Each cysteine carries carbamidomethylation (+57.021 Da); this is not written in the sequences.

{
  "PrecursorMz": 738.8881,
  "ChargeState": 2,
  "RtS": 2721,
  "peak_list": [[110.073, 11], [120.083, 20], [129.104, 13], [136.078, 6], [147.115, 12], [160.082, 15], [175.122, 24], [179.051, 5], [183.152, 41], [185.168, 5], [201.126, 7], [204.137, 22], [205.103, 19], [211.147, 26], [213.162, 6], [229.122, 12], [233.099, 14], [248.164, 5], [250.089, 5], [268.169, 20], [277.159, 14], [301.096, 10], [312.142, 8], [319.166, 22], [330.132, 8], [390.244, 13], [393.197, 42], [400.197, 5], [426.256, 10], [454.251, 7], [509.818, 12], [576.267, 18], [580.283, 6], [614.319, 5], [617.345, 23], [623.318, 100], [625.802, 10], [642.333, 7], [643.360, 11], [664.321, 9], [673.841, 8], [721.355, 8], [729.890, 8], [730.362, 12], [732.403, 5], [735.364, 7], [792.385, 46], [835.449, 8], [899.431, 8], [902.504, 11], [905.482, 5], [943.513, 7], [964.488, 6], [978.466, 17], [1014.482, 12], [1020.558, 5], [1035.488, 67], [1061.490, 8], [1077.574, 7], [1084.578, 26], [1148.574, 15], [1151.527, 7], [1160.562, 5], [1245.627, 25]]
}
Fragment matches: y1 (175.122); y3 (393.197); y7 (835.449); y8 (964.488); y9 (1077.574); y10++ (617.345); b4 (400.197); b6 (642.333); b10 (1084.578); precursor-H2O++ (729.890)
Peptide: GADRIELITDSMR - 99%
Mods: none; Share of listed intensity explained: 16%; Bond coverage: 6 of 12; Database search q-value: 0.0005; Protein: N-acetylglucosamine-6-phosphate deacetylase (nagA, A0A2R7ZXS8); Residues: 262-274; Organism: Carnobacterium divergens; Observed mass: 1475.762 Da
Further peaks fit a co-eluting peptide: MTPLGWGASEEATK (2+, m/z 739.36): y1 (147.115); b2 (233.099); y2 (248.164); y6 (664.321); y7 (735.364); y8 (792.385); y9 (978.466); y10 (1035.488); y11 (1148.574); y12 (1245.627)

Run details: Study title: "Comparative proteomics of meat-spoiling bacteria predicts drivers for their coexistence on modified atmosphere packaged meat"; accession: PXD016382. Conditions of this sample: material: bacterial cells; medium: meat simulation medium; time: exponential growth phase. Proteins were subjected to digestion with trypsin. Instrument = Q Exactive HF-X; fragmentation = HCD.